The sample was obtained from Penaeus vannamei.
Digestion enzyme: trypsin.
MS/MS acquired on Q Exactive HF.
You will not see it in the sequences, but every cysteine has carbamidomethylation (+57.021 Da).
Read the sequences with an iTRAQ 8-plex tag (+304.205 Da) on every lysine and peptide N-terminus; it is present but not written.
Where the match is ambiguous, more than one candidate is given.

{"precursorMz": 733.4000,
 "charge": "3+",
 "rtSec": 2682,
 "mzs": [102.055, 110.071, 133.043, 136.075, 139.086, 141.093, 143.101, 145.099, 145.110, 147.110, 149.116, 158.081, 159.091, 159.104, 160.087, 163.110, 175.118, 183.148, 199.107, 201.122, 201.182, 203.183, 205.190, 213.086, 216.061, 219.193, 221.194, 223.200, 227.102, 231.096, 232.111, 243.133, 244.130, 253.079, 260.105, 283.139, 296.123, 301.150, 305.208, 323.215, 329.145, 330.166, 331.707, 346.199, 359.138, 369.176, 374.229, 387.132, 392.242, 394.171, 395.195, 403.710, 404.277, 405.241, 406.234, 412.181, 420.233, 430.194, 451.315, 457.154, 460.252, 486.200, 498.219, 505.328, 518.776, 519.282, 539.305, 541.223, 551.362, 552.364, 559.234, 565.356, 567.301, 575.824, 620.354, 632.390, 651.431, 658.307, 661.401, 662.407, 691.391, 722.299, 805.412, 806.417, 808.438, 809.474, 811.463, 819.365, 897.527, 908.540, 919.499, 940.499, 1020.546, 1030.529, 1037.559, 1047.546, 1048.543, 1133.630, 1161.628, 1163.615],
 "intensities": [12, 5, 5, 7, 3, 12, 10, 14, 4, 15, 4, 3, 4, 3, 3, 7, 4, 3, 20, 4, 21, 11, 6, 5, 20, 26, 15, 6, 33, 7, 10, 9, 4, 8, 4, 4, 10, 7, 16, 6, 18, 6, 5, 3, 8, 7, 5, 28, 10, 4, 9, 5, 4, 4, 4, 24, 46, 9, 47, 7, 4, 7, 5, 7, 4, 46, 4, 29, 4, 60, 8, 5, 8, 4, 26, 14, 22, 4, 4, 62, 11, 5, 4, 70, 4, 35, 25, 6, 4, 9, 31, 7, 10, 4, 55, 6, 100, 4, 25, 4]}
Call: SLDADLEIPECVTK [confident]
Theoretical neutral mass: 2197.1762 Da; Intensity explained: 51%; Bond coverage: 13 of 13; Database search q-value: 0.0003; Species: Penaeus vannamei; Observed mass: 2197.178 Da; Order not fixed by the main ion series: none
Matched peaks:
- imm. E, 102.055
- imm. C(cam), 133.043
- int PE-CO, 199.107
- int VT, 201.122
- int PE, 227.102
- int CV-CO, 232.111
- int LE, 243.133
- int CV, 260.105
- int PEC, 387.132
- b1, 392.242
- y4++, 406.234
- y1, 451.315
- int PECV, 486.200
- b2, 505.328
- y6++, 519.282
- y2, 552.364
- y7++, 575.824
- b3, 620.354
- y3, 651.431
- b4, 691.391
- b5, 806.417
- y4, 811.463
- b6, 919.499
- y5, 940.499
- a7, 1020.546
- b7-H2O, 1030.529
- y6, 1037.559
- b7, 1048.543
- a8, 1133.630
- b8, 1161.628